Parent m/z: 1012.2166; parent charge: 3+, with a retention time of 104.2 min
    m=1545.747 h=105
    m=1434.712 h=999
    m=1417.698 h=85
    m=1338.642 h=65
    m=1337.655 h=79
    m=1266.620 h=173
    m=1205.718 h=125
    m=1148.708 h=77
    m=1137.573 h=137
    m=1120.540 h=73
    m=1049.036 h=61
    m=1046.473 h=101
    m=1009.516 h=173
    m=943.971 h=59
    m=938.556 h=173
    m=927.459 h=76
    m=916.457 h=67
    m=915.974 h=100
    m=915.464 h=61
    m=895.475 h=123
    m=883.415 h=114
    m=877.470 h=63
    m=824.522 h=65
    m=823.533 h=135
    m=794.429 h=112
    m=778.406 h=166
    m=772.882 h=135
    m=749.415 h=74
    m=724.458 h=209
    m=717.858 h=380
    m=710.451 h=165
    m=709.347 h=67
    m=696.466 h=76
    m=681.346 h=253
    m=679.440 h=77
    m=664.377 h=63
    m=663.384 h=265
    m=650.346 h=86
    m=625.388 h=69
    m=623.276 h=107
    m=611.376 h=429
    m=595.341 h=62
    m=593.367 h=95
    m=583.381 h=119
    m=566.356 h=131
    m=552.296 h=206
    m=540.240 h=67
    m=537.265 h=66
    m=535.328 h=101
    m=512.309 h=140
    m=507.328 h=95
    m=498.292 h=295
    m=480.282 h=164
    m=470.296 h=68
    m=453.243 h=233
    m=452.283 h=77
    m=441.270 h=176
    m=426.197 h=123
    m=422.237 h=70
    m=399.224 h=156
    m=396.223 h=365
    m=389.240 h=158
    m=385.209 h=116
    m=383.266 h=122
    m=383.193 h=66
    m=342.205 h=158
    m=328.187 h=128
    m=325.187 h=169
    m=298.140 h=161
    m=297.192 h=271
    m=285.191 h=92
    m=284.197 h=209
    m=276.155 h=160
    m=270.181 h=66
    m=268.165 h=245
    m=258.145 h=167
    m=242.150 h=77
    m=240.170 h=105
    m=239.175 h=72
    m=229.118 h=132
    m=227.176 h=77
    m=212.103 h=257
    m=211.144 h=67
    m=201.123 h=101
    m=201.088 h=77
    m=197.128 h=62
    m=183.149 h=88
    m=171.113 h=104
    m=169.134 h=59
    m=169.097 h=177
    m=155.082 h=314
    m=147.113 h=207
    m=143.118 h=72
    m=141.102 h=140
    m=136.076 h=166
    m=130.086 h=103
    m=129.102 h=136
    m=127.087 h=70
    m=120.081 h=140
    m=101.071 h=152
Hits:
1. LGIVDLLVDPLGPGLQPAEQNTIEYLEK [0.99]
PTMs: none
Molecular formula: C138H224N32O44
Calculated mass: 3033.6274 Da
Precursor error: +0.2 ppm
Intensity explained: 75%
Protein match: Trifunctional enzyme subunit alpha, mitochondrial (Mtpalpha, Q9V397)
Location: 226-253
Species: Drosophila melanogaster
Residues the ladder does not order: L1-G2, P10-L11, P13-Q16
Interpreted peaks: 147.11 -> y1; 276.16 -> y2; 389.24 -> y3; 552.30 -> y4; 681.35 -> y5; 794.43 -> y6; 895.48 -> y7; 1009.52 -> y8; 1137.57 -> y9; 1266.62 -> y10; 1337.66 -> y11; 1434.71 -> y12; 717.86 -> y12++; 915.46 -> y16++; 943.97 -> y17++; 1049.04 -> y19++; 171.11 -> b2; 284.20 -> b3; 383.27 -> b4; 498.29 -> b5; 611.38 -> b6; 724.46 -> b7; 823.53 -> b8; 938.56 -> b9; 1205.72 -> b12; 129.10 -> y1-H2O; 130.09 -> y1-NH3; 258.15 -> y2-H2O; 877.47 -> y7-H2O; 1120.54 -> y9-NH3; 1417.70 -> y12-NH3; 709.35 -> y12-NH3++; 1545.75 -> y13-NH3; 772.88 -> y13-H2O++; 480.28 -> b5-H2O; 593.37 -> b6-H2O; 143.12 -> a2; 470.30 -> a5; 583.38 -> a6; 696.47 -> a7; 127.09 -> GP-CO internal; 141.10 -> PA-CO internal; 155.08 -> GP internal; 169.10 -> PA internal; 183.15 -> PL-CO internal; 201.09 -> AE internal; 201.12 -> DL-CO internal; 211.14 -> PL internal; 212.10 -> GPG internal; 227.18 -> LL internal; 229.12 -> DL internal; 242.15 -> LQ internal; 268.17 -> PLG internal; 270.18 -> GIV internal; 298.14 -> PAE internal; 325.19 -> LGPG internal; 328.19 -> IVD internal; 342.21 -> DLL internal; 383.19 -> DPLG internal; 385.21 -> GIVD internal; 396.22 -> PGLQ internal; 422.24 -> PLGPG internal; 426.20 -> QPAE internal; 441.27 -> IVDL internal; 540.24 -> PAEQN internal; 101.07 -> immonium Q; 136.08 -> immonium Y; 915.97 -> y16++ isotope

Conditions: Organism(s): Drosophila melanogaster. Enzyme used for proteolysis: trypsin. Instrument = Q Exactive; fragmentation = HCD.